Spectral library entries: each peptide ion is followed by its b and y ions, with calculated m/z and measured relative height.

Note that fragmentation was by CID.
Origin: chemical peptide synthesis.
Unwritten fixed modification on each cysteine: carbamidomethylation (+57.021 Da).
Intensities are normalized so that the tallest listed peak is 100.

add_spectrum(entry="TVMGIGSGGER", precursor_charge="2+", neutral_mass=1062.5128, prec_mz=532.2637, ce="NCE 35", mz_array=np.array([432.206, 562.258, 863.404, 732.363, 502.269, 201.123, 675.342, 505.237, 418.204, 332.164, 338.175, 389.185, 889.408, 559.291, 175.119, 646.323, 304.162, 481.740, 253.122, 703.344, 760.366]), intensity_array=np.array([100, 97, 90, 47, 40, 30, 19, 18, 17, 15, 13, 11, 9, 9, 6, 6, 4, 4, 3, 3, 2]), ion=["y9++", "y6", "y9", "y8", "b5", "b2", "y7", "y5", "y4", "b3", "y7++", "b4", "b10", "b6", "y1", "b7", "y2", "y10++", "y5++", "b8", "b9"])

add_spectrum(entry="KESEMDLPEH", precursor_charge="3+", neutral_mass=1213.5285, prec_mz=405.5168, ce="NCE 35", mz_array=np.array([382.172, 417.189, 474.219, 543.724, 156.077, 720.287, 360.647, 610.283, 495.256, 371.165, 248.132, 285.119, 305.645, 191.590, 605.260, 530.237, 303.134, 479.203, 833.371, 465.715, 173.092, 345.177, 258.145, 237.613, 741.324, 143.063, 930.424, 957.398, 870.366]), intensity_array=np.array([100, 51, 41, 38, 38, 36, 31, 25, 24, 17, 17, 14, 14, 12, 11, 11, 9, 7, 7, 6, 6, 5, 4, 4, 1, 1, 1, 1, 1]), ion=["y3", "b7++", "b4", "y9++", "y1", "b6", "b6++", "y5", "y4", "y6++", "y4++", "y2", "y5++", "y3++", "b5", "b9++", "b5++", "y8++", "b7", "b8++", "b3++", "b3", "b2", "b4++", "y6", "y2++", "b8", "y8", "y7"])

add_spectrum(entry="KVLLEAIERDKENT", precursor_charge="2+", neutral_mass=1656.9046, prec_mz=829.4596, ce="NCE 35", mz_array=np.array([769.930, 712.909, 715.878, 1075.538, 648.388, 1167.673, 762.374, 1204.580, 1004.501, 765.412, 891.417, 767.503, 1295.768, 896.545, 491.246, 583.381, 1317.664, 1052.646, 654.419, 1430.749, 454.339, 606.273, 584.340, 341.255, 659.336, 1424.811, 1529.817, 538.273, 363.151, 602.794, 384.255, 446.212, 1538.854]), intensity_array=np.array([100, 71, 46, 45, 44, 43, 36, 33, 29, 29, 28, 19, 18, 18, 18, 17, 17, 13, 13, 10, 8, 7, 7, 5, 4, 4, 3, 2, 2, 1, 1, 1, 1]), ion=["b13++", "b12++", "y12++", "y9", "b11++", "b10", "y6", "y10", "y8", "y13++", "y7", "b7", "b11", "b8", "y4", "b5", "y11", "b9", "b6", "y12", "b4", "y5", "b10++", "b3", "y11++", "b12", "y13", "y9++", "y3", "y10++", "b7++", "y7++", "b13"])